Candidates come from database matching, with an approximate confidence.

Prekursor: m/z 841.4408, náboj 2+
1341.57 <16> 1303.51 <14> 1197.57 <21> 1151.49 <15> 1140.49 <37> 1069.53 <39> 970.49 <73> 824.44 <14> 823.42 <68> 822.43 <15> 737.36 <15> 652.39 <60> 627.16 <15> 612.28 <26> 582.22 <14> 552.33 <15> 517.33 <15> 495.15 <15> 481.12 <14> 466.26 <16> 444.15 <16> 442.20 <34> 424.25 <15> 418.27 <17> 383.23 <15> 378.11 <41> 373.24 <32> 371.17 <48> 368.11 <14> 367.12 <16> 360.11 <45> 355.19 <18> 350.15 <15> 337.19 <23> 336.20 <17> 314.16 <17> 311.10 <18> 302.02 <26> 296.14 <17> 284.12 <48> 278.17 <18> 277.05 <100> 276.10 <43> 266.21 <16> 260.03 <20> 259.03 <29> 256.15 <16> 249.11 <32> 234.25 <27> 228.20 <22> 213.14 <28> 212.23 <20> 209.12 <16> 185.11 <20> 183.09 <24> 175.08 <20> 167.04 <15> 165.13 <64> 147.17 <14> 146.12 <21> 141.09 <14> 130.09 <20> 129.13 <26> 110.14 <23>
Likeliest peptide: none found

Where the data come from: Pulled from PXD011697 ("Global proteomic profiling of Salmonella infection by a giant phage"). Material from Salmonella phage SPN3US was analysed. The sample: material: cells; medium: M9CA medium with glucose. Cleaved with trypsin. MS instrument: Orbitrap Fusion Lumos. MS2 resolution: low (0.5 m/z tolerance).